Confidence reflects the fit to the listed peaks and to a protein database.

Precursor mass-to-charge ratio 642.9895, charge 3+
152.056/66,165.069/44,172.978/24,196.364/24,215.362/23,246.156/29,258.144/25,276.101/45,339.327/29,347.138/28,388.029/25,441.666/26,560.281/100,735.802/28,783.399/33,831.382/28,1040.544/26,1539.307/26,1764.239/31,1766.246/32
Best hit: M(ox)QAALDLQSGILHAADEK [0.60]
Precursor neutral mass: 1925.947 Da
Fragment assignments: 258.144 [y2-H2O], 276.101 [b2], 347.138 [b3], 783.399 [y7], 1040.544 [y10]

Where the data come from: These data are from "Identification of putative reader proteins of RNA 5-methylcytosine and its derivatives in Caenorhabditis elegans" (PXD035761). The specimen is from Caenorhabditis elegans. Sample details: material: whole worm lysate, RNA bait pulldown; time: gravid adult; medium: NGM plates with E. coli HB101. Digestion of the proteins employed trypsin. Instrument for these spectra: Q Exactive. Charge deconvolution was applied to those fragments whose charge was readable.